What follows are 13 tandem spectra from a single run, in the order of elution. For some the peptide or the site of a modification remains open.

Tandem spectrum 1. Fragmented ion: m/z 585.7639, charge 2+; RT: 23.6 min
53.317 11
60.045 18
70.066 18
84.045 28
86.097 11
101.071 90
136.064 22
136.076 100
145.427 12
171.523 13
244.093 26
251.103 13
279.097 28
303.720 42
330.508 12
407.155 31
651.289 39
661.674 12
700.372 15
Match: YDQISQNM[Oxidation]R
Probability correct: 90%
Calculated monoisotopic mass: 1169.5135 Da | Order taken from the database: Y1-D2, S5-R9
Identified fragments:
ion	m/z
y5	651.29
b2	279.10
b3	407.16
y6-64	700.37
a2	251.10
int(DQ)	244.09
imm S	60.05
imm Q-17	84.05
imm L/I	86.10
imm Q	101.07
imm Y	136.08

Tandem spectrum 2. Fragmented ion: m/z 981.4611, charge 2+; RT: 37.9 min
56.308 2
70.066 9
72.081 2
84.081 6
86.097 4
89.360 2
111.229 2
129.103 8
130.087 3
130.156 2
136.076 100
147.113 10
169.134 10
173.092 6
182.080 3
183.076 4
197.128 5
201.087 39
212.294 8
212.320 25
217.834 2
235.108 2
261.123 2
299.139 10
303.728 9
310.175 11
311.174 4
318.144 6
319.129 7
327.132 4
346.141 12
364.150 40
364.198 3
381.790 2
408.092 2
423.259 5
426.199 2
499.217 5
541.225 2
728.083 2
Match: EAYYPVNDDKNTELYK
Probability correct: 90%
Calculated monoisotopic mass: 1960.9054 Da | Order taken from the database: E1-A2, Y4-E13
Identified fragments:
ion	m/z
y1	147.11
y2	310.18
y3	423.26
b2	201.09
b3	364.15
y1-18	129.10
y1-17	130.09
b2-18	183.08
b3-18	346.14
a2	173.09
int(PV-28)	169.13
int(PV)	197.13
int(AY)	235.11
int(YP)	261.12
int(YY-28)	299.14
int(PVN)	311.17
int(YY)	327.13
int(PVND)	426.20
int(PVNDD)	541.23
imm P	70.07
imm V	72.08
imm K-17	84.08
imm L/I	86.10
imm Y	136.08

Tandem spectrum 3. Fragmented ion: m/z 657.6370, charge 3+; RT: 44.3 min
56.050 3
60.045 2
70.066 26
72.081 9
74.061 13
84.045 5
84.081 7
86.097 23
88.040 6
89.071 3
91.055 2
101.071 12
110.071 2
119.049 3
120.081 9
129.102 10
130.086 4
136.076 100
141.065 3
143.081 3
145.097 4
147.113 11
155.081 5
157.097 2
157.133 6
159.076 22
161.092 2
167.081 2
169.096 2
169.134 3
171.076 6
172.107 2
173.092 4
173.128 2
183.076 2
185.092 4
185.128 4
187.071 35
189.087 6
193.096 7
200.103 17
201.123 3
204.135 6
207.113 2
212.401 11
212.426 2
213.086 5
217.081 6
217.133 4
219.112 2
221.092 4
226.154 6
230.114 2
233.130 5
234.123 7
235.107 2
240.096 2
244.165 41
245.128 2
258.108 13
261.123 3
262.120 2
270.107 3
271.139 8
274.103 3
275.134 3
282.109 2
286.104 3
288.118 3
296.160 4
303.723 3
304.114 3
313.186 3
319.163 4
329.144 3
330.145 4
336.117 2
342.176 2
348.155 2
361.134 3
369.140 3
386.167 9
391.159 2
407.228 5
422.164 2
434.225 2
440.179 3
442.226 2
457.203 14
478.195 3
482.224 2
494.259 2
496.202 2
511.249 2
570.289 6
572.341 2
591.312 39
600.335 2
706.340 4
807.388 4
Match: DAAQALSTDGYATDPSYPK
Probability correct: 99%
Calculated monoisotopic mass: 1969.8905 Da | Order taken from the database: D1-A2, S7-A12
Identified fragments:
ion	m/z
y1	147.11
y1^2	74.06
y2	244.17
y3	407.23
y4	494.26
y5	591.31
y5^2	296.16
y6	706.34
y7	807.39
b2	187.07
b3	258.11
b4	386.17
b5	457.20
b6	570.29
y1-18	129.10
y1-17	130.09
y2-18	226.15
b3-18	240.10
b4-17	369.14
b5-17	440.18
a1	88.04
a2	159.08
a3	230.11
int(AA)	143.08
int(AT-28)	145.10
int(AT-18)	155.08
int(PS-28)	157.10
int(AL-28)	157.13
int(ST-28)	161.09
int(PS-18)	167.08
int(ST-18)	171.08
int(AQ-28)	172.11
int(AT)	173.09
int(LS-28)	173.13
int(PS)	185.09
int(AL)	185.13
int(ST)	189.09
int(GY-28)	193.10
int(AQ)	200.10
int(LS)	201.12
int(YA-28)	207.11
int(DP)	213.09
int(TD)	217.08
int(GY)	221.09
int(YP-28)	233.13
int(YA)	235.11
int(YP)	261.12
int(ATD-18)	270.11
int(AAQ)	271.14
int(TDG)	274.10
int(STD-18)	286.10
int(ATD)	288.12
int(STD)	304.11
int(QAL)	313.19
int(PSY-18)	330.15
int(DGY)	336.12
int(AAQA)	342.18
int(PSY)	348.16
int(STDG)	361.13
imm S	60.05
imm P	70.07
imm Q-17	84.05
imm K-17	84.08
imm L/I	86.10
imm Q	101.07
imm Y	136.08

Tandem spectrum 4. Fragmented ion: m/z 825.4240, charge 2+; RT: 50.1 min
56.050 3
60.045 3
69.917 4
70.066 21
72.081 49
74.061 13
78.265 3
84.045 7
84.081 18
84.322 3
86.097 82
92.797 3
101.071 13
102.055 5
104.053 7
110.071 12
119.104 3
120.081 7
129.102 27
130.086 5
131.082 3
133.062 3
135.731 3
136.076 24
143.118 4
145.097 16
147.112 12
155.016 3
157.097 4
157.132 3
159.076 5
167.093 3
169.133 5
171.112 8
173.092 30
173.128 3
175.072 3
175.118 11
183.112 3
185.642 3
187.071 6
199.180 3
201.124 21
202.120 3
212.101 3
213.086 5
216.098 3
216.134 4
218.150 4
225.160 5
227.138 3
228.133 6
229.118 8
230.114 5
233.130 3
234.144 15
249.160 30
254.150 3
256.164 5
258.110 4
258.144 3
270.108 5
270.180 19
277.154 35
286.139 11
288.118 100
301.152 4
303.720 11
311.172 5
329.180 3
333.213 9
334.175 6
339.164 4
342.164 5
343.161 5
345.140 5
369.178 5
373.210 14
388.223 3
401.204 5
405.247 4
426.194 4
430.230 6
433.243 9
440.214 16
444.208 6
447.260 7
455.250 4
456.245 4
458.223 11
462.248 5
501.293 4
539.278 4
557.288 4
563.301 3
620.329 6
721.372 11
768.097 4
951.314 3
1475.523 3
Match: TADIGVAMGITGTEVSK
Probability correct: 99%
Calculated monoisotopic mass: 1648.8342 Da | Order taken from the database: T1-A2, A7-I10
Identified fragments:
ion	m/z
y1	147.11
y2	234.14
y3	333.21
y4	462.25
y5	563.30
y6	620.33
y7	721.37
b2	173.09
b3	288.12
b4	401.20
b5	458.22
b6	557.29
y1-18	129.10
y1-17	130.09
y2-18	216.13
b3-18	270.11
b5-18	440.21
b6-18	539.28
a1	74.06
a2	145.10
a4	373.21
a5	430.23
int(TG-28)	131.08
int(IG-28)	143.12
int(GV)	157.10
int(TG)	159.08
int(IG)	171.11
int(AD)	187.07
int(DI-28)	201.12
int(GVA)	228.13
int(DI)	229.12
int(IGV)	270.18
int(DIG)	286.14
int(GITG)	329.18
imm S	60.05
imm V	72.08
imm E-18	84.05
imm K-17	84.08
imm L/I	86.10
imm E	102.06
imm M	104.05

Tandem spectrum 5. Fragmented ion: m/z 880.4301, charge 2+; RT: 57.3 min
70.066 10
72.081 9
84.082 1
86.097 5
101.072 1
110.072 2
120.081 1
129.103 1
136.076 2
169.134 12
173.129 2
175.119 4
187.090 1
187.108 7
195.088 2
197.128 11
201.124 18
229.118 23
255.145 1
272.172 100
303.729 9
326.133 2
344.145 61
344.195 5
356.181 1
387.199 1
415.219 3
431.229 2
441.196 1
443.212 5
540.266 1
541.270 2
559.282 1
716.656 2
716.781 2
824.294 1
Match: DLDVPVFSQGTDVDPR
Probability correct: 90%
Calculated monoisotopic mass: 1758.8424 Da | Order taken from the database: D1-L2, V6-V13
Identified fragments:
ion	m/z
y1	175.12
y2	272.17
y3	387.20
b2	229.12
b3	344.15
b4	443.21
b5	540.27
y2-17	255.15
b3-18	326.13
a2	201.12
a4	415.22
int(VP-28)	169.13
int(VP)	197.13
int(PVF)	344.20
int(PVFS)	431.23
imm P	70.07
imm V	72.08
imm L/I	86.10
imm Q	101.07
imm F	120.08

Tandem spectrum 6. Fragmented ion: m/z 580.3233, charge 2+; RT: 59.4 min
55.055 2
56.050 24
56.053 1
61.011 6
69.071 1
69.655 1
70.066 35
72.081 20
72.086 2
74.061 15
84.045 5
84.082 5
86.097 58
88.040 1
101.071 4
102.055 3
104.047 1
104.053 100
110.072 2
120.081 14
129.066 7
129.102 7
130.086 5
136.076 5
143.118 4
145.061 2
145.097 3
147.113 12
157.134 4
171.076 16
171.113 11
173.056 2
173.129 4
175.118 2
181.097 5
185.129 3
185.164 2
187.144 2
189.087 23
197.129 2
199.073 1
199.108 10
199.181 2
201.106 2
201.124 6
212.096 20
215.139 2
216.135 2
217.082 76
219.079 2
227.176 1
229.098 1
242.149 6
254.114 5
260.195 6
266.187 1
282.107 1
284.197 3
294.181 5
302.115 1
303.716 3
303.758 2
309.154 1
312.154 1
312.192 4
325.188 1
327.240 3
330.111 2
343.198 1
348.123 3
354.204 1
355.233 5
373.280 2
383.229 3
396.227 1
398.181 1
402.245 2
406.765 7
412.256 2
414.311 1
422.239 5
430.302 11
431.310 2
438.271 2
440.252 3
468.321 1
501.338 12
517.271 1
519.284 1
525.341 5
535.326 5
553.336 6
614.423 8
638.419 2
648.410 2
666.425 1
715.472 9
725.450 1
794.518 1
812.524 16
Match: TDMPTIAGLLK
Probability correct: 99%
Calculated monoisotopic mass: 1158.6318 Da | Order taken from the database: T1-D2
Identified fragments:
ion	m/z
y1	147.11
y2	260.20
y3	373.28
y4	430.30
y5	501.34
y6	614.42
y7	715.47
y8	812.52
y8^2	406.77
b2	217.08
b3	348.12
y1-18	129.10
y1-17	130.09
y8-18	794.52
b2-18	199.07
b3-18	330.11
a1	74.06
a2	189.09
int(AG-28)	101.07
int(AG)	129.07
int(GL-28)	143.12
int(IA-28)	157.13
int(GL)	171.11
int(PT-18)	181.10
int(IA)	185.13
int(TI-28)	187.14
int(TI-18)	197.13
int(PT)	199.11
int(LL-28)	199.18
int(MP-28)	201.11
int(TI)	215.14
int(LL)	227.18
int(MP)	229.10
int(IAG)	242.15
int(GLL)	284.20
int(PTI-18)	294.18
int(PTI)	312.19
int(TIAG)	343.20
int(IAGL)	355.23
int(PTIA)	383.23
int(PTIAG)	440.25
int(PTIAGL)	553.34
imm P	70.07
imm K-17	84.08
imm L/I	86.10
imm D	88.04
imm M	104.05

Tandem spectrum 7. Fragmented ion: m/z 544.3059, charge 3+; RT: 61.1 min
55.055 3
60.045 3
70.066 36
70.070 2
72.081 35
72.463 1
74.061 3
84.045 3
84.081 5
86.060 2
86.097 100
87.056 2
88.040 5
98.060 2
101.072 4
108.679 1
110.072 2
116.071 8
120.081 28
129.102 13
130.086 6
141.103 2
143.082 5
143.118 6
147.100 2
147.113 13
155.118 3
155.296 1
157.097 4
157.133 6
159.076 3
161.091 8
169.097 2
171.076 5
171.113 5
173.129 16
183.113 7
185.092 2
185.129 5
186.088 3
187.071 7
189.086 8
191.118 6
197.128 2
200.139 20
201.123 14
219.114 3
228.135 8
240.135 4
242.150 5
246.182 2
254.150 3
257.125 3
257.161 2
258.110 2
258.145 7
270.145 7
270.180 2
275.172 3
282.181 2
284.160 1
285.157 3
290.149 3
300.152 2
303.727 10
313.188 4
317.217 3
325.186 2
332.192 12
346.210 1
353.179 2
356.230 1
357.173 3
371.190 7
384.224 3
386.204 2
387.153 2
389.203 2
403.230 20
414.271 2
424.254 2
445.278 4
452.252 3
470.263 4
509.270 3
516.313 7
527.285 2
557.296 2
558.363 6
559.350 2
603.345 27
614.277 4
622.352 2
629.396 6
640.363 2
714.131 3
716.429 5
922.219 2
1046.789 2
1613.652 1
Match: STVTVGLADALSLAGQK
Probability correct: 99%
Calculated monoisotopic mass: 1629.8938 Da | Order taken from the database: S1-T2, V3-T4, V5-A10
Identified fragments:
ion	m/z
y1	147.11
y1^2	74.06
y2	275.17
y3	332.19
y4	403.23
y5	516.31
y6	603.35
y7	716.43
b2	189.09
b4	389.20
y1-18	129.10
y1-17	130.09
y2-18	257.16
y2-17	258.15
y4-17	386.20
b2-18	171.08
b3-18	270.15
b4-18	371.19
b5-18	470.26
b6-18	527.29
b7-18	640.36
a1	60.05
a2	161.09
int(GL-28)	143.12
int(VG)	157.10
int(LA-28)	157.13
int(AD-28)	159.08
int(GL)	171.11
int(TV-28)	173.13
int(TV-18)	183.11
int(LA)	185.13
int(GQ)	186.09
int(AD)	187.07
int(TV)	201.12
int(GLA)	242.15
int(AGQ)	257.13
int(ADA)	258.11
int(VGL)	270.18
int(LAD)	300.15
imm V	72.08
imm Q-17	84.05
imm K-17	84.08
imm L/I	86.10
imm D	88.04
imm Q	101.07
Likely interfering peptide: NLGVDDPAAFALQAVK (3+, m/z 543.63): b2 228.14, y2 246.18, b3 285.16, y3 317.22, b4 384.22, y4 445.28, y5 558.36, b6 614.28, y6 629.40

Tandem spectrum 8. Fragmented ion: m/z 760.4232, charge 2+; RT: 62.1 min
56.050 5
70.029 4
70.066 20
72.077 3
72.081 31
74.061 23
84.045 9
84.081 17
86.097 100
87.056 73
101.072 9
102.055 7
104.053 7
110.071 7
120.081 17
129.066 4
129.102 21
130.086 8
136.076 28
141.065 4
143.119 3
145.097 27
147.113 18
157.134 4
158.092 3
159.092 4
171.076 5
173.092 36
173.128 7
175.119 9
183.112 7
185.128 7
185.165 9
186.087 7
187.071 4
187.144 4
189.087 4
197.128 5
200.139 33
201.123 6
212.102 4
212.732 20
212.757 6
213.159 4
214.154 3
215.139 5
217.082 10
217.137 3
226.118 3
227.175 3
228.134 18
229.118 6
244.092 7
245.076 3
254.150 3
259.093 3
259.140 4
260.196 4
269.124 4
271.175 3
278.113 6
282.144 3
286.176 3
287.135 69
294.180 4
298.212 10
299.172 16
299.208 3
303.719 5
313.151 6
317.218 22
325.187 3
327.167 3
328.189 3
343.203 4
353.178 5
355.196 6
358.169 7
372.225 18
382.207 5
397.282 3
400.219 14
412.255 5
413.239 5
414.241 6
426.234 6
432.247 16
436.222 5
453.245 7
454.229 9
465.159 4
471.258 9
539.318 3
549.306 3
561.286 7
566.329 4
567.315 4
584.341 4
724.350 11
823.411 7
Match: TANIALLVYEDGIK
Probability correct: 99%
Calculated monoisotopic mass: 1518.8294 Da | Order taken from the database: T1-A2
Identified fragments:
ion	m/z
y1	147.11
y2	260.20
y3	317.22
y4	432.25
y5	561.29
y6	724.35
y7	823.41
b2	173.09
b3	287.14
b4	400.22
b5	471.26
b6	584.34
y1-18	129.10
y1-17	130.09
y3-18	299.21
b3-18	269.12
b4-18	382.21
b5-18	453.25
b5-17	454.23
b6-18	566.33
b6-17	567.32
a1	74.06
a2	145.10
a3	259.14
a4	372.23
int(IA-28)	157.13
int(AN-28)	158.09
int(IA)	185.13
int(LV-28)	185.17
int(AN)	186.09
int(NI-28)	200.14
int(LV)	213.16
int(ED-28)	217.08
int(LL)	227.18
int(NI)	228.13
int(ED)	245.08
int(IAL)	298.21
int(ANI)	299.17
int(ALLV)	397.28
int(NIAL)	412.26
int(YEDG)	465.16
imm V	72.08
imm E-18	84.05
imm K-17	84.08
imm L/I	86.10
imm N	87.06
imm E	102.06
imm Y	136.08

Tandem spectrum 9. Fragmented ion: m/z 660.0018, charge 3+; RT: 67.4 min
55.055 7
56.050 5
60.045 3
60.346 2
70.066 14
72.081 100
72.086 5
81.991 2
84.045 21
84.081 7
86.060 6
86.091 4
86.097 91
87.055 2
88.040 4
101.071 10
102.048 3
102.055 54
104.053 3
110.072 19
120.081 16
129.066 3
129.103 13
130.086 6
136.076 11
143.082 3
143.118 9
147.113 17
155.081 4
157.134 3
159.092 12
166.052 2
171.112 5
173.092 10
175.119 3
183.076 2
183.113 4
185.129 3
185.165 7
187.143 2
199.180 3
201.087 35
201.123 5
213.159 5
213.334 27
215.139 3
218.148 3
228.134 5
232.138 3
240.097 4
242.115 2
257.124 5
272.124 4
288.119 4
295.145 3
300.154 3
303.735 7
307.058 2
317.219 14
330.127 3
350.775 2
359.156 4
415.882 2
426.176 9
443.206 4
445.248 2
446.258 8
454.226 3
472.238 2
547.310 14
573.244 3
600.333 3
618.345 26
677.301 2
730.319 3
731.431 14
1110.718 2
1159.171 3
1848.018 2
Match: QQWFSAAEAEVLATEGLK
Probability correct: 99%
Calculated monoisotopic mass: 1976.9844 Da | Order taken from the database: F4-S5, A6-V11, G16-L17
Identified fragments:
ion	m/z
y1	147.11
y3	317.22
y4	446.26
y5	547.31
y6	618.35
y7	731.43
b2	257.12
b3	443.21
b5	677.30
y1-18	129.10
y1-17	130.09
y6-18	600.33
b2-17	240.10
b3-17	426.18
b4-17	573.24
b6-18	730.32
a1	101.07
int(AA)	143.08
int(GL-28)	143.12
int(AT-18)	155.08
int(LA-28)	157.13
int(GL)	171.11
int(AT)	173.09
int(AE-18)	183.08
int(LA)	185.13
int(VL-28)	185.17
int(AE)	201.09
int(VL)	213.16
int(AAE)	272.12
int(TEG)	288.12
int(AEV)	300.15
int(EAE)	330.13
int(SAAE)	359.16
imm S	60.05
imm V	72.08
imm E-18	84.05
imm K-17	84.08
imm L/I	86.10
imm E	102.06
imm F	120.08
imm W	159.09

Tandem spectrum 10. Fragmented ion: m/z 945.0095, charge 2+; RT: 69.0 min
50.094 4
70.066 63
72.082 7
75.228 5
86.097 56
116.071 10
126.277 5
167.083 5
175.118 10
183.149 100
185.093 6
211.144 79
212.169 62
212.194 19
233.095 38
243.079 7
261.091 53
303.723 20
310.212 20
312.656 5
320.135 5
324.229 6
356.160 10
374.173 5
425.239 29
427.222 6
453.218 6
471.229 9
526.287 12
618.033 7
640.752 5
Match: EMLPIVDTPTIEYIVR
Probability correct: 90%
Calculated monoisotopic mass: 1888.0016 Da | Order taken from the database: E1-M2, I5-V15
Identified fragments:
ion	m/z
y1	175.12
b2	261.09
b3	374.17
b4	471.23
b2-18	243.08
b3-18	356.16
b4-18	453.22
a2	233.10
int(PIV)	310.21
int(LPI)	324.23
int(PIVD)	425.24
int(PIVDT)	526.29
imm P	70.07
imm V	72.08
imm L/I	86.10

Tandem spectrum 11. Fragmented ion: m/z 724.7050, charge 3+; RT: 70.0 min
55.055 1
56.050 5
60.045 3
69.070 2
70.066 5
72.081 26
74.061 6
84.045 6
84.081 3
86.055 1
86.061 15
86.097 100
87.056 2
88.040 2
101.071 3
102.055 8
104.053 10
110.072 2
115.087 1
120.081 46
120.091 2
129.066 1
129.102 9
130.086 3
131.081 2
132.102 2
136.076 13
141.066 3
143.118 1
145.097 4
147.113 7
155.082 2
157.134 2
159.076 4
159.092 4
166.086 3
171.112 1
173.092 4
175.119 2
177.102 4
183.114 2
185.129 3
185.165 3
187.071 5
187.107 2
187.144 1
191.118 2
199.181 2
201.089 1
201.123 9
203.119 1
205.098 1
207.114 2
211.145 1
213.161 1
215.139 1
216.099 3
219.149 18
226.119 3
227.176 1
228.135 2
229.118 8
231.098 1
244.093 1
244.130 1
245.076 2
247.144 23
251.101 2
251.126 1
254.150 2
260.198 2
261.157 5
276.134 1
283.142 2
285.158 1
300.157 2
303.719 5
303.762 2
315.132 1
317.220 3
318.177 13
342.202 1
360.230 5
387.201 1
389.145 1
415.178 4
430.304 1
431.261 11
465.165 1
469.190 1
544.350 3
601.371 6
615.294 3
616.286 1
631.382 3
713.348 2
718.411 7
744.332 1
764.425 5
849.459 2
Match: VFLAGSDSALSAGFMSSIIGNK
Probability correct: 90%
Calculated monoisotopic mass: 2171.0933 Da | Order taken from the database: V1-F2, G5-F14
Identified fragments:
ion	m/z
y1	147.11
y1^2	74.06
y2	261.16
y2^2	131.08
y3	318.18
y5	544.35
y6	631.38
y7	718.41
y8	849.46
b2	247.14
b3	360.23
b4	431.26
y1-18	129.10
y1-17	130.09
y2-17	244.13
a2	219.15
int(AG-28)	101.07
int(AG)	129.07
int(SA-18)	141.07
int(IG-28)	143.12
int(LA-28)	157.13
int(SA)	159.08
int(IG)	171.11
int(GF-28)	177.10
int(LS-18)	183.11
int(LA)	185.13
int(II-28)	199.18
int(LS)	201.12
int(GF)	205.10
int(AGS)	216.10
int(II)	227.18
int(AGF)	276.13
int(IGN)	285.16
imm S	60.05
imm V	72.08
imm K-17	84.08
imm L/I	86.10
imm N	87.06
imm D	88.04
imm M	104.05
imm F	120.08

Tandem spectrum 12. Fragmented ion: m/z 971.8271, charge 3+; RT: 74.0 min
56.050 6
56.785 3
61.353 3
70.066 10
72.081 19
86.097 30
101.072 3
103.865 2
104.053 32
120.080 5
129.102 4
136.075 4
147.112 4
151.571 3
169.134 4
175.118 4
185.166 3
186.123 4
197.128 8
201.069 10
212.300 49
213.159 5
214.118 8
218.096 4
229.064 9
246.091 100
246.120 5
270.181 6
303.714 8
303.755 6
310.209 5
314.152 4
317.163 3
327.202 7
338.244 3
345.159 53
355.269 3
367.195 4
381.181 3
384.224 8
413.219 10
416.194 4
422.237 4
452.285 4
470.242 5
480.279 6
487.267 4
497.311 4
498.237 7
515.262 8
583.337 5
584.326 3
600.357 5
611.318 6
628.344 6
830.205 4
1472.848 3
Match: MNVLGLPVITATQMLDSMEENPRPTR
Probability correct: 60%
Identified fragments:
ion	m/z
y1	175.12
b2	246.09
b3	345.16
b5	515.26
b6	628.34
b2-17	229.06
b5-17	498.24
b6-17	611.32
a2	218.10
a3	317.16
a5	487.27
int(PV-28)	169.13
int(VL-28)	185.17
int(NV-28)	186.12
int(PV)	197.13
int(VL)	213.16
int(NV)	214.12
int(VLG)	270.18
int(LPV)	310.21
int(NVL)	327.20
int(NVLG)	384.22
imm P	70.07
imm V	72.08
imm L/I	86.10
imm Q	101.07
imm M	104.05

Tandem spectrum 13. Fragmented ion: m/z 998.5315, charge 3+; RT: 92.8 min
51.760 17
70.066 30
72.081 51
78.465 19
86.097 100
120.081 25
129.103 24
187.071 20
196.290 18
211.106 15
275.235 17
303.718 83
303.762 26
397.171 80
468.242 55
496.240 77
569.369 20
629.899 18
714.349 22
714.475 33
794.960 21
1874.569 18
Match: [Gln->pyro-Glu]-QVEGVIQADDQVVLIDDLISTGGSVLGAAK
Probability correct: 60%
Identified fragments:
ion	m/z
b2	211.11
b4	397.17
b5	496.24
y1-18	129.10
a5	468.24
int(EG)	187.07
imm V	72.08
imm L/I	86.10

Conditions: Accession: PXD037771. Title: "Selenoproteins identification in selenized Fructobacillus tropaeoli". Sample: Fructobacillus tropaeoli. Protein digestion was performed with trypsin. These are HCD spectra acquired on Q Exactive HF.